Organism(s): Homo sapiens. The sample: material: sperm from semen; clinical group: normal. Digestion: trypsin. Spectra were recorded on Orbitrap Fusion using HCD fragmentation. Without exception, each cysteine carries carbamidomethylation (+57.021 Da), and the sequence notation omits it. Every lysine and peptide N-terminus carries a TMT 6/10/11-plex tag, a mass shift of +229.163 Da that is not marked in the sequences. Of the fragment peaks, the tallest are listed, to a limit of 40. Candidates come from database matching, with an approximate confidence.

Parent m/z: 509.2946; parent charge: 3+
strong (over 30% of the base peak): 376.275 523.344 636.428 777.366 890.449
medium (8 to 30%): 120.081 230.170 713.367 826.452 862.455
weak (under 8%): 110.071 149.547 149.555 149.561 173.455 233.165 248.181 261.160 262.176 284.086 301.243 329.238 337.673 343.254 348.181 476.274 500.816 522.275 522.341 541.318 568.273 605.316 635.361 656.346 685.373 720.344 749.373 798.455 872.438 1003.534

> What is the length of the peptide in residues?
9 residues in total.

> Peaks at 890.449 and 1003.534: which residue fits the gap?
That is a gap of 113.085, so it matches leucine or isoleucine (L/I) (residue mass 113.084).

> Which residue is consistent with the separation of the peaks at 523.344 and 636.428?
A gap of 113.084 fits leucine or isoleucine (L/I), residue mass 113.084.

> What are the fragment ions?
376.275 y1 +K
523.344 y2 +F
262.176 y2^2
636.428 y3 +L
329.238 b1 +V
476.274 b2 +M[Oxidation]
605.316 b3 +E
720.344 b4 +N[Deamidated]
777.366 b5 +G
890.449 b6 +L
1003.534 b7 +L
541.318 b3-CH4SO
656.346 b4-CH4SO
713.367 b5-CH4SO
826.452 b6-CH4SO
872.438 b6-H2O
301.243 a1
749.373 a5
862.455 a6
233.165 internal LF-CO
261.160 internal LF
120.081 Imm-F
230.170 whole tag

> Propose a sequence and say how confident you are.
VM[Oxidation]EN[Deamidated]GLLFK
Probability correct: 99%

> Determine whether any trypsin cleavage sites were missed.
None.